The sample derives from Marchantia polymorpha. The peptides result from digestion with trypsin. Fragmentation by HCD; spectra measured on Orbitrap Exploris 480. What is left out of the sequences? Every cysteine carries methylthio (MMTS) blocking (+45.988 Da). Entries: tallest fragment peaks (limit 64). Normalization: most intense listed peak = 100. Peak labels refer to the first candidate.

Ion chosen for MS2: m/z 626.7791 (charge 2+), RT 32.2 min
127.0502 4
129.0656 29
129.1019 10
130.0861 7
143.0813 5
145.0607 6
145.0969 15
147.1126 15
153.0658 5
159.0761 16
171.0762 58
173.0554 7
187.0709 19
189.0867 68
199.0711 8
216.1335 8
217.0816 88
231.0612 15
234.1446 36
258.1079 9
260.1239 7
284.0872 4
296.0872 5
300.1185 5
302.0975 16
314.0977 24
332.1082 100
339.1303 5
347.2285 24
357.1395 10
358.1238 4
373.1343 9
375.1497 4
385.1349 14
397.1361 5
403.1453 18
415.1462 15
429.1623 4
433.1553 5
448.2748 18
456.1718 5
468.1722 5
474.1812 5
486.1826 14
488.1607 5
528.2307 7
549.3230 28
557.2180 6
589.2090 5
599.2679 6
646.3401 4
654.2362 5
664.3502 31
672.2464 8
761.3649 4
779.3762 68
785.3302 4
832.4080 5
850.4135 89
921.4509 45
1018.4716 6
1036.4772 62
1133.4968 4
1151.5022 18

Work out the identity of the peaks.
147.11 -> y1; 234.14 -> y2; 347.23 -> y3; 448.27 -> y4; 549.32 -> y5; 664.35 -> y6; 779.38 -> y7; 850.41 -> y8; 921.45 -> y9; 1036.48 -> y10; 1151.50 -> y11; 217.08 -> b2; 332.11 -> b3; 403.15 -> b4; 474.18 -> b5; 589.21 -> b6; 129.10 -> y1-18; 130.09 -> y1-17; 216.13 -> y2-18; 646.34 -> y6-18; 761.36 -> y7-18; 832.41 -> y8-18; 1018.47 -> y10-18; 1133.50 -> y11-18; 199.07 -> b2-18; 314.10 -> b3-18; 385.13 -> b4-18; 456.17 -> b5-18; 189.09 -> a2; 375.15 -> a4; 143.08 -> int AA; 159.08 -> int DA-28; 187.07 -> int DA; 231.06 -> int DD; 258.11 -> int DAA; 302.10 -> int DDA; 373.13 -> int DDAA; 433.16 -> int DDTT

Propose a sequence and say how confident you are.
TDDAADDTTLSK, probability 0.99

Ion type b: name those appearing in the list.
b2, b3, b4, b5 and b6.

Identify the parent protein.
Uncharacterized protein (MARPO_0081s0068, A0A2R6WKH0), residues 5801 to 5812.

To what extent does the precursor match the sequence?
-2.4 ppm, based on a calculated m/z of 626.7806.